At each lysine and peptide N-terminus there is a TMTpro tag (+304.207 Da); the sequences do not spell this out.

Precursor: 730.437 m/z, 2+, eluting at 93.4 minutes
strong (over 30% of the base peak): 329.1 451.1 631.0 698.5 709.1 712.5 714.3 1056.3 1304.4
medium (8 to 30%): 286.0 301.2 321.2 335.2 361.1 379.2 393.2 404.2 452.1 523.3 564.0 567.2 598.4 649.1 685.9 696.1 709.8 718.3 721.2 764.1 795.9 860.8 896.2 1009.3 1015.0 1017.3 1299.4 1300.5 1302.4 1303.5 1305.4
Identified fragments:
mz,ion
404.2,b1
451.1,y1
452.1,y1 iso1
564.0,y2
567.2,b2
696.1,b3
721.2,prec-H2O++
764.1,y4
896.2,b5
1009.3,b6
1056.3,y6
Hits: {"VYEAEIK": "secure, 98%"}
Modified residues: only the fixed ones
Monoisotopic mass: 1458.8579 Da
Share of listed intensity explained: 28%
Bond coverage: 5 of 6
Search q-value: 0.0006
Observed mass: 1458.859 Da

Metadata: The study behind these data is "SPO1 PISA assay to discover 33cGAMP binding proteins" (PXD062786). organism=Bacillus phage SPO1. Digestion of the proteins employed trypsin. The measurements used Orbitrap Eclipse as the mass spectrometer and CID for fragmentation. Expect fragment mass errors of up to 0.5 m/z.